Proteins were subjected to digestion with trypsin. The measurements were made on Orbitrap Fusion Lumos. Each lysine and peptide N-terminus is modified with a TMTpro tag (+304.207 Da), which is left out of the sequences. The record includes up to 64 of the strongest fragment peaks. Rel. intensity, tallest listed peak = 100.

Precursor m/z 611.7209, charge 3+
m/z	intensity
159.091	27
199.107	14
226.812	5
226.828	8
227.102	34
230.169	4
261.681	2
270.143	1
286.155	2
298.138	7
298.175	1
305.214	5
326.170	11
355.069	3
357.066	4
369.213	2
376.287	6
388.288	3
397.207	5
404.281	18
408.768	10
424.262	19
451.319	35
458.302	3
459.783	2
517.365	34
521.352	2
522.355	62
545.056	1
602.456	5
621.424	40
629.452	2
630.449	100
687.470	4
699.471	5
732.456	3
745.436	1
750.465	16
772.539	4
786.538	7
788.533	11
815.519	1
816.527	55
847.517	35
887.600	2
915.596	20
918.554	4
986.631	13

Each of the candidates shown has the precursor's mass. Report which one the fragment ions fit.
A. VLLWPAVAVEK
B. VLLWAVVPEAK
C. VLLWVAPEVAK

C
Ion types: b and y; matched: 6 for A, 10 for B and 15 for C.

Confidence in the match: 99%
Ion assignments:
- y1, 451.319
- y2, 522.355
- y2^2, 261.681
- y3, 621.424
- y4, 750.465
- y5, 847.517
- y5^2, 424.262
- y6, 918.554
- y6^2, 459.783
- b1, 404.281
- b2, 517.365
- b3, 630.449
- b4, 816.527
- b5, 915.596
- b6, 986.631
- y4-H2O, 732.456
- a1, 376.287
- a3, 602.456
- a4, 788.533
- a5, 887.600
- internal-PE-CO, 199.107
- internal-PE, 227.102
- internal-WV, 286.155
- internal-APE, 298.138
- internal-PEV, 326.170
- internal-VAPE, 397.207
- W immonium, 159.091
- cleaved tag, 305.214